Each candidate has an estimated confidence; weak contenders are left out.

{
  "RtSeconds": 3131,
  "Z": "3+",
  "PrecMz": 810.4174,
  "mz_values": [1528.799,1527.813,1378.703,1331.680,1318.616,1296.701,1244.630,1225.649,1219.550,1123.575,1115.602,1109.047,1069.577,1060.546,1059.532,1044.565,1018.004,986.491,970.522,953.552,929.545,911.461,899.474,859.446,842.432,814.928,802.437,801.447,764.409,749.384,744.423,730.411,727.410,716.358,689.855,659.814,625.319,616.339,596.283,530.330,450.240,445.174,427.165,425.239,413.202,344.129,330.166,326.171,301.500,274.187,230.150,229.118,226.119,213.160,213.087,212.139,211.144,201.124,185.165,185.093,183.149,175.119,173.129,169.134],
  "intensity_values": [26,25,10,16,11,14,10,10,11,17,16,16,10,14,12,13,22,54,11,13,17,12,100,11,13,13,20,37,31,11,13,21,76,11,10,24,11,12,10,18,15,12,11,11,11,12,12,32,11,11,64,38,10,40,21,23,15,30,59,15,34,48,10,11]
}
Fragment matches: 175.12: y1; 530.33: y4; 730.41: y6; 801.45: y7; 929.55: y8; 1044.57: y9; 1115.60: y10; 1331.68: y12; 1527.81: y14; 764.41: y14 2+; 814.93: y15 2+; 986.49: y18 2+; 229.12: b2; 330.17: b3; 201.12: a2; 344.13: internal PDM; 413.20: internal PVSE; 445.17: internal PDMT
Interpretation: VETKPDMTPVSEADKAAEELIR
ID confidence: secure
Modifications: none; Theoretical neutral mass: 2428.2156 Da; Explained intensity: 31%

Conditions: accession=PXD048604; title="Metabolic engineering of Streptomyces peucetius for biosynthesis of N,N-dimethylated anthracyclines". The sample is from Streptomyces peucetius subsp. caesius. The digesting enzyme was trypsin. Instrument: Q Exactive HF (fragmentation by HCD).